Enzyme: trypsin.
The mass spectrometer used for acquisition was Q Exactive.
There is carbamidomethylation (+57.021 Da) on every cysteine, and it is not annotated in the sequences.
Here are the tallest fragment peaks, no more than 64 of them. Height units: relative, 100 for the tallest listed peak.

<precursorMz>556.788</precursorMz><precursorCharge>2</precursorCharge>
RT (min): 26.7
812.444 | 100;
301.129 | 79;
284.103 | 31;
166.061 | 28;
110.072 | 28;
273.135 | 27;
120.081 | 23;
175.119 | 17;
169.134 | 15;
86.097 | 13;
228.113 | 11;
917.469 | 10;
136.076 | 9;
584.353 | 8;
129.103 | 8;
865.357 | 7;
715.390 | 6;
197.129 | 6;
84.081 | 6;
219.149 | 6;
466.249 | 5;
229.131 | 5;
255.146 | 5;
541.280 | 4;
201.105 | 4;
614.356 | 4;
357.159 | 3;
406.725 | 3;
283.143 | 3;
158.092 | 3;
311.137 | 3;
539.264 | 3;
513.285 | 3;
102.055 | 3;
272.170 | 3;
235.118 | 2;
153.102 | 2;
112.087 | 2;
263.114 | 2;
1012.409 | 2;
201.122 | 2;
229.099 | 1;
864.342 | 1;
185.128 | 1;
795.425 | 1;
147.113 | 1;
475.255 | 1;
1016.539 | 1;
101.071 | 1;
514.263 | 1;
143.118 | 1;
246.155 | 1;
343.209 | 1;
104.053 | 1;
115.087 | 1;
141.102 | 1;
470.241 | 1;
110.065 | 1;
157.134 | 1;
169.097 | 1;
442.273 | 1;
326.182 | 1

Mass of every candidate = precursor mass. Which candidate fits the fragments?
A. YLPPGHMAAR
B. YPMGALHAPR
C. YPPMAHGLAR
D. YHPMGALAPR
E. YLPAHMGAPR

D
Count of matched b and y ions: 3 for A, 4 for B, 3 for C, 9 for D and 4 for E.

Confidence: 99%
Peak identities:
* 86.097 = immonium L/I
* 104.053 = immonium M
* 110.072 = immonium H
* 112.087 = immonium R-NH3
* 136.076 = immonium Y
* 141.102 = int(AP-CO)
* 157.134 = int(AL-CO)
* 158.092 = y1-NH3
* 169.097 = int(AP)
* 175.119 = y1
* 185.128 = int(AL)
* 201.105 = int(PM-CO)
* 229.099 = int(PM)
* 235.118 = int(HP)
* 255.146 = y2-NH3
* 272.170 = y2
* 273.135 = a2
* 301.129 = b2
* 326.182 = y3-NH3
* 343.209 = y3
* 357.159 = int(PMGA)
* 406.725 = y8^2
* 470.241 = int(PMGAL)
* 475.255 = y9^2
* 541.280 = int(PMGALA)
* 584.353 = y6
* 715.390 = y7
* 795.425 = y8-NH3
* 812.444 = y8